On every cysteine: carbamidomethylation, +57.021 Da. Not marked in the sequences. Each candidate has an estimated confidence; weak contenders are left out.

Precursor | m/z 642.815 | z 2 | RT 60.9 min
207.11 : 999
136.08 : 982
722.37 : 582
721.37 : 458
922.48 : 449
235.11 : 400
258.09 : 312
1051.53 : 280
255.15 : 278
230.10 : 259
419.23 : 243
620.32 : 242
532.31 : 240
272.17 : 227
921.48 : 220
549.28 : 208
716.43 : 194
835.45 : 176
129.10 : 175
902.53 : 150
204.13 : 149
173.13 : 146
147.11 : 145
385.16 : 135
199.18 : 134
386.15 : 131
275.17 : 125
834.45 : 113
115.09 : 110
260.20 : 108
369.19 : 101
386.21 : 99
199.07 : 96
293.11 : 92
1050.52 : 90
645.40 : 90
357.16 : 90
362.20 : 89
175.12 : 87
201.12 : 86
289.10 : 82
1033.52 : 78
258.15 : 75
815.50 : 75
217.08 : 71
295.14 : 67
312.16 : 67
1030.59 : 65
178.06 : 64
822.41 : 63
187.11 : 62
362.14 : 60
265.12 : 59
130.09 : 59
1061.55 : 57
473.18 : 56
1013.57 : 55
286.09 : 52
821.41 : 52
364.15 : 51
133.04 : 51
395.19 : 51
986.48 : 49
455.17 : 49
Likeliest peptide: AYESLTAYNPR
Posterior probability: 0.99
Not ruled out: nothing close
Modifications: none
Elemental formula: C57H85N15O19
Theoretical neutral mass: 1283.6146 Da
Bonds covered: 9 of 10
Taxon: Fusobacterium nucleatum
Fragment matches: a(2) 207.11, immonium Y 136.08, y(6) 721.37, b(2) 235.11, y(2)-17 255.15, y(5) 620.32, y(2) 272.17, y(8) 921.48, y(4) 549.28, internal SL-28 173.13, y(7) 834.45, y(3)-17 369.19, y(3) 386.21, internal ES-18 199.07, internal YE 293.11, y(9) 1050.52, y(1) 175.12, internal SL 201.12, internal ES 217.08, internal YE-28 265.12, b(3) 364.15

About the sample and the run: In terms of species, the sample is from Fusobacterium nucleatum subsp. nucleatum ATCC 23726. The protease used was trypsin. Fragmentation: HCD; instrument: Orbitrap Fusion.